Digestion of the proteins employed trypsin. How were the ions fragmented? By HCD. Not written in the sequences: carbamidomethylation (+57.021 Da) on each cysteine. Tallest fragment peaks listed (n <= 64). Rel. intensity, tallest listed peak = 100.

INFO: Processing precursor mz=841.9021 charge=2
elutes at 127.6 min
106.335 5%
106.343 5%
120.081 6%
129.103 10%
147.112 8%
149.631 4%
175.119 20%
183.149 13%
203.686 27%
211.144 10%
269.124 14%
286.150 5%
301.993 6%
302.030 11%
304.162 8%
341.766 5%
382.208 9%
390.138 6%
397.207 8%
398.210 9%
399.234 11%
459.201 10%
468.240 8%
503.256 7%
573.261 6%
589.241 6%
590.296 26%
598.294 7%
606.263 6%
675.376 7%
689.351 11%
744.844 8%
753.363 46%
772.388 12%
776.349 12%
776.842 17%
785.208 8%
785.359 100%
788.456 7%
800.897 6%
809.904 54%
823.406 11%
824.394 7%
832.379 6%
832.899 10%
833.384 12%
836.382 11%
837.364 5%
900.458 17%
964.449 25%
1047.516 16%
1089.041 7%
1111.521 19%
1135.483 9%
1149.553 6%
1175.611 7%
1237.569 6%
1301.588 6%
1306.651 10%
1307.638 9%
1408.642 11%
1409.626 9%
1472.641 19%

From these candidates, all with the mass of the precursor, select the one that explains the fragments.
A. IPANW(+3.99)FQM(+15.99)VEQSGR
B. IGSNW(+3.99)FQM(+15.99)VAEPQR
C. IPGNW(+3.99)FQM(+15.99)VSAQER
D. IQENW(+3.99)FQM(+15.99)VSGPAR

Candidate C. Matches among the b and y ions: 4 for A, 2 for B, 13 for C and 2 for D.

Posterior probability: 0.90
Explained peaks: F immonium = 120.081; y1 = 175.119; a2 = 183.149; b2 = 211.144; int(PGN) = 269.124; y2-H2O = 286.150; y2 = 304.162; b4 = 382.208; int(PGNW(+3.99)) = 459.201; y4 = 503.256; y5-NH3 = 573.261; y5 = 590.296; int(PGNW(+3.99)F) = 606.263; y6 = 689.351; y13-CH4SO++ = 753.363; y7-CH4SO = 772.388; y13-H2O++ = 776.349; y13-NH3++ = 776.842; y13++ = 785.359; p-CH4SO++ = 809.904; p-H2O++ = 832.899; p-NH3++ = 833.384; y7 = 836.382; y8-CH4SO = 900.458; y8 = 964.449; y9-CH4SO = 1047.516; y9 = 1111.521; y10 = 1301.588; y12 = 1472.641